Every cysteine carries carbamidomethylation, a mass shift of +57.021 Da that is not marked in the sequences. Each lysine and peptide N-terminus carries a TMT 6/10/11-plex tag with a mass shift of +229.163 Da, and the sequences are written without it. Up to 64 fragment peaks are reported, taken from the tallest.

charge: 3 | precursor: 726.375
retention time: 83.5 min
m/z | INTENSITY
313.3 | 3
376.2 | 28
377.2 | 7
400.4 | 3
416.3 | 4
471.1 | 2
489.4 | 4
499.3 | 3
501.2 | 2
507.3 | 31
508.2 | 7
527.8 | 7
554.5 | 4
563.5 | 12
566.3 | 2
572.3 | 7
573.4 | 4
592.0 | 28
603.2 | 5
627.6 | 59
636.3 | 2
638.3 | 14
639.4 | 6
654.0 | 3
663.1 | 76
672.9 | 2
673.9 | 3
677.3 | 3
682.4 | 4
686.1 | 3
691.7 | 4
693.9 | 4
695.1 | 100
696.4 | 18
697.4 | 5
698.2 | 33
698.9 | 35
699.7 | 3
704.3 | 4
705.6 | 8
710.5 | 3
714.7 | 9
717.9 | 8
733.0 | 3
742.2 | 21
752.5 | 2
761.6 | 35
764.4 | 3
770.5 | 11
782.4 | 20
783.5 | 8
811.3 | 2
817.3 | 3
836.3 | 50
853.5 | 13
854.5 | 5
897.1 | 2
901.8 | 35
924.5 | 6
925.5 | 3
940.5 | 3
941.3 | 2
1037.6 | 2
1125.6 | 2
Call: EAAAPAAEGGAGAAASGMMK
Est. probability: 0.99
Mods: only the fixed ones
Elemental formula: C85[13C]8H155N23[15N]2O30S2
Monoisotopic mass: 2176.1022 Da
Share of listed intensity explained: 67%
Species: Paratrimastix pyriformis
Stretches of unproven order: E1-A3, P5-E8
Peak assignments: [(376.2, "y1"), (377.2, "y1 isotope"), (501.2, "b3"), (507.3, "y2"), (508.2, "y2 isotope"), (527.8, "b10 2+"), (563.5, "b11 2+"), (572.3, "b4"), (573.4, "b4 isotope"), (592.0, "b12 2+"), (627.6, "b13 2+"), (638.3, "y3"), (639.4, "y3 isotope"), (663.1, "b14 2+"), (698.2, "b15 2+"), (742.2, "b16 2+"), (761.6, "b17-H2O 2+"), (764.4, "y5-H2O"), (770.5, "b17 2+"), (782.4, "y5"), (783.5, "y5 isotope"), (836.3, "b18 2+"), (853.5, "y6"), (854.5, "y6 isotope"), (901.8, "b19 2+"), (924.5, "y7"), (925.5, "y7 isotope"), (940.5, "b8"), (941.3, "b8 isotope"), (1125.6, "b11")]

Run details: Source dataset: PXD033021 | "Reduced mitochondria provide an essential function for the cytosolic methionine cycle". The sample analysed here came from Paratrimastix pyriformis. Conditions of this sample: material: cells; tmt channels: differential centrifugation subcellular fractions (LOPIT). enzyme=trypsin. The measurements used Orbitrap Fusion as the mass spectrometer and CID for fragmentation. Fragments were measured at unit resolution, so match them within 0.5 m/z.